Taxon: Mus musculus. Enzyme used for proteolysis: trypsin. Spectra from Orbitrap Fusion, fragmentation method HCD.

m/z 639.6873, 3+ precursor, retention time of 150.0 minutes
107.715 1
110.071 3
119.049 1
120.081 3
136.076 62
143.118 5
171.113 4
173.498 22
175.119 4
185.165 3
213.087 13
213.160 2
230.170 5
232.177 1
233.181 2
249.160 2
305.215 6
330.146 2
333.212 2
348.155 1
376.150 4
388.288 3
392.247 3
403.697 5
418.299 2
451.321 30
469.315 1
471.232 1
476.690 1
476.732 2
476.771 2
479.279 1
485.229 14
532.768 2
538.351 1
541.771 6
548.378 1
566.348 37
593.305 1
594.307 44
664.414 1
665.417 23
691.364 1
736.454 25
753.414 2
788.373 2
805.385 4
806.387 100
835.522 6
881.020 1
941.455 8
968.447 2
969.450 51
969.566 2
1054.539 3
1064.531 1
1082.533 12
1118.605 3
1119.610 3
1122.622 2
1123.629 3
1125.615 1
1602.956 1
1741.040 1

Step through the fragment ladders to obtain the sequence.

The 3+ precursor at m/z 639.6873 corresponds to a neutral mass of 1916.040 Da.

y ions in order from the C-terminus, measured from water plus a proton (19.018):
y1 451.321: +432.303 = K(+304.21)
y2 566.348: +115.027 = D
y3 665.417: +99.069 = V
y4 736.454: +71.037 = A
y5 835.522: +99.068 = V
From the final y ion to the full peptide (MH+): 1081.53 = unidentified residues

Start at 1.007 (a proton) and follow the b series from the N-terminus:
b1 392.247: +391.240 = S with the terminal +304.21
b2 479.279: +87.032 = S
b3 594.307: +115.028 = D
b4 691.364: +97.057 = P
b5 806.387: +115.023 = D
b6 969.450: +163.063 = Y
b7 1082.533: +113.083 = L/I

This spectrum was matched to (tmtpro)-SSDPDYLVAVDK(tmtpro), which has a computed mass of 1916.039 Da. Caveat: nothing in these steps tells L from I.

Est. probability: 0.99
Ions assigned:
451.321	y1
566.348	y2
665.417	y3
333.212	y3^2
736.454	y4
835.522	y5
392.247	b1
479.279	b2
594.307	b3
691.364	b4
806.387	b5
969.450	b6
1082.533	b7
788.373	b5-H2O
1064.531	b7-H2O
941.455	a6
1054.539	a7
143.118	internal-VA-CO
171.113	internal-VA
185.165	internal-LV-CO
213.087	internal-DP
213.160	internal-LV
376.150	internal-PDY
136.076	imm Y
305.215	intact tag